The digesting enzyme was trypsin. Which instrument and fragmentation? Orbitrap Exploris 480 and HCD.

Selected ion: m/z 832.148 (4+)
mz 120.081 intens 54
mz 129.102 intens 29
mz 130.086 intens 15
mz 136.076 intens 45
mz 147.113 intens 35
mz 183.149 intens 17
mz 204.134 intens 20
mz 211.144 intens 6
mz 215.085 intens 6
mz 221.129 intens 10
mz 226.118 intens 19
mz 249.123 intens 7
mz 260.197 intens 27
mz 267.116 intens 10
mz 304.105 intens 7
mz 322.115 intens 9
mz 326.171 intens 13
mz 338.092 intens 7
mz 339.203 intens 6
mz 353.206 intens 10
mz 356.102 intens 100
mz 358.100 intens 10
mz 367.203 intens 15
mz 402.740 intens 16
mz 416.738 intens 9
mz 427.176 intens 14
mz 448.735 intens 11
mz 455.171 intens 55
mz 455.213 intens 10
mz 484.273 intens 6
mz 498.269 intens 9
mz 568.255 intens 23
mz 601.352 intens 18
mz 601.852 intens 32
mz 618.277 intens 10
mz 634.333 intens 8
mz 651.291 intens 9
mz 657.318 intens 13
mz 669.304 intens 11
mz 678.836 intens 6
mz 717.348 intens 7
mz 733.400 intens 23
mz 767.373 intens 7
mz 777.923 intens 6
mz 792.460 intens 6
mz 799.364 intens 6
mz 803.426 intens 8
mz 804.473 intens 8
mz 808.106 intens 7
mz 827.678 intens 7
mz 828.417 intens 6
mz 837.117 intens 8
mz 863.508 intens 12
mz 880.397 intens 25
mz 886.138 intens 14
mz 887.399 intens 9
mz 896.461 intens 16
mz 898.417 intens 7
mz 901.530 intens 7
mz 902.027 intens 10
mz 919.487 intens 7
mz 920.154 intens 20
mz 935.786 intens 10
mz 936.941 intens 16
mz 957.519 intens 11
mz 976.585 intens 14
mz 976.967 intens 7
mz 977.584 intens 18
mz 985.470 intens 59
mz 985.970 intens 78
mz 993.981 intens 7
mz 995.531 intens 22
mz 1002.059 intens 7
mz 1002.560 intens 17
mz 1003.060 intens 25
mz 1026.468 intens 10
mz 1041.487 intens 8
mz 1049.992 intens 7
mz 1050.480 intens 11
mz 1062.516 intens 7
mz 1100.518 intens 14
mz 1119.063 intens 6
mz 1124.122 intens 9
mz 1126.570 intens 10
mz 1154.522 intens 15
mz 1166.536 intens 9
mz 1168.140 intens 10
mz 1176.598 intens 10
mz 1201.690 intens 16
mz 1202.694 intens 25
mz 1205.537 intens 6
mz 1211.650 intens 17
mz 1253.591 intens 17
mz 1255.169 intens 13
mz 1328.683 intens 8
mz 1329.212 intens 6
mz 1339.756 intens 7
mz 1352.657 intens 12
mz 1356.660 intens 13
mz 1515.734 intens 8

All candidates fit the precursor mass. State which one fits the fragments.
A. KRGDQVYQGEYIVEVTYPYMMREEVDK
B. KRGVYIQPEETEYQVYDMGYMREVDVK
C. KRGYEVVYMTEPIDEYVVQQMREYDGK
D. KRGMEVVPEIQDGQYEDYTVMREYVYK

Candidate C.

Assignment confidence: 0.99
Explained peaks: 129.102 -> y1-H2O+, 130.086 -> y1-NH3+, 136.076 -> imm Y, 147.113 -> y1+, 204.134 -> y2+, 326.171 -> int(PID), 367.203 -> b6++, 416.738 -> b7++, 455.213 -> int(EPID), 498.269 -> b8++, 618.277 -> int(PIDEY), 634.333 -> b5+, 657.318 -> y16+++, 678.836 -> b11++, 717.348 -> int(PIDEYV), 733.400 -> b6+, 767.373 -> y6+, 880.397 -> y14++, 898.417 -> y7+, 936.941 -> y15++, 976.967 -> y16-NH3++, 985.470 -> y16++, 985.970 -> y16++ 13C, 995.531 -> b8+, 1026.468 -> y8+, 1041.487 -> b25+++, 1049.992 -> y17++, 1100.518 -> y18++, 1126.570 -> b9+, 1154.522 -> y9+, 1253.591 -> y10+, 1352.657 -> y11+, 1356.660 -> b11+, 1515.734 -> y12+